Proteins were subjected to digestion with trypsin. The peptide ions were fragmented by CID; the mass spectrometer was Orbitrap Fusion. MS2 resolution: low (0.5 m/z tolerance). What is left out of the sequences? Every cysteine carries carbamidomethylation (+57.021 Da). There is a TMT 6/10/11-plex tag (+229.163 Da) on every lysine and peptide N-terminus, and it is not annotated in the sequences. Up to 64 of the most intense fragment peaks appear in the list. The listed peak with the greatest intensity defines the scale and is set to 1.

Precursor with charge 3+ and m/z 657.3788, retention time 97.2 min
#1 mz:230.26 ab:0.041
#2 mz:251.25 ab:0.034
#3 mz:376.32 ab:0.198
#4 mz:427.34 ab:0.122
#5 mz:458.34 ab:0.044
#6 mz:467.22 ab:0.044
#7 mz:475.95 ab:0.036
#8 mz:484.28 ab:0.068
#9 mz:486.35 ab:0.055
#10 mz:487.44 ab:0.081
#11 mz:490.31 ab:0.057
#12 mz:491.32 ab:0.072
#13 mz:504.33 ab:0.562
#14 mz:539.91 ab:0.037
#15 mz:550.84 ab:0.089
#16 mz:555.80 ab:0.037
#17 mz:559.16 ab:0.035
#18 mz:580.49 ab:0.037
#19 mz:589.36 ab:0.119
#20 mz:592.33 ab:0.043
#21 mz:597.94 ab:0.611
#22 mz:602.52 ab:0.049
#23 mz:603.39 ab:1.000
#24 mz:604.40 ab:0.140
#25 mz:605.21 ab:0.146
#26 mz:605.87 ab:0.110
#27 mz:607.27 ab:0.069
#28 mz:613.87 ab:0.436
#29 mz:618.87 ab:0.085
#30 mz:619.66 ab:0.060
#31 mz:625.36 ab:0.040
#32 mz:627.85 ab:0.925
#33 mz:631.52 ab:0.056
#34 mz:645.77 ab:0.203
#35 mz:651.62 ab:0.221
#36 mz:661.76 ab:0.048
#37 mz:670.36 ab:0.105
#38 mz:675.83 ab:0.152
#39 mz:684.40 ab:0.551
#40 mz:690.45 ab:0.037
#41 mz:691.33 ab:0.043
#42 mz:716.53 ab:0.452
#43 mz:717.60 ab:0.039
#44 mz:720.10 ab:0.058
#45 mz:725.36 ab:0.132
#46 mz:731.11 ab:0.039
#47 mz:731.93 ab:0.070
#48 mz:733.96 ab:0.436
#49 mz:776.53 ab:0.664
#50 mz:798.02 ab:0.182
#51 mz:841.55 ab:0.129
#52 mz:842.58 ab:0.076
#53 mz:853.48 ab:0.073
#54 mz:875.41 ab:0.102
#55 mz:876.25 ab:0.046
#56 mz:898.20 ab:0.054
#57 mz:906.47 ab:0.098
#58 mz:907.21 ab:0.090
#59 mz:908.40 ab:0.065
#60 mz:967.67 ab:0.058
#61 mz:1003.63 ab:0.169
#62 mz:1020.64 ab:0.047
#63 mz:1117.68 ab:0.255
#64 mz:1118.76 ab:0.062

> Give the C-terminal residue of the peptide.
K = lysine.

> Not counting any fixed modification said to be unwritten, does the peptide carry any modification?
No, nothing to report.

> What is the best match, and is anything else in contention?
GFGIGDVQNHLVQK (prob. 99%)

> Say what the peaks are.
y3 603.39 | b10(2+) 627.85 | b6 776.53 | y8(2+) 597.94 | y2 504.33 | y4 716.53 | b12(2+) 733.96 | b9 1117.68 | precursor-H2O(3+) 651.62 | y1 376.32 | b13(2+) 798.02 | b8 1003.63 | y5(2+) 427.34 | b7 875.41 | b10-H2O(2+) 618.87 | y2-NH3 487.44 | y5 853.48 | b3 491.32 | b9 13C 1118.76 | y6 967.67 | y2-H2O 486.35 | b7 13C 876.25 | y4 13C 717.60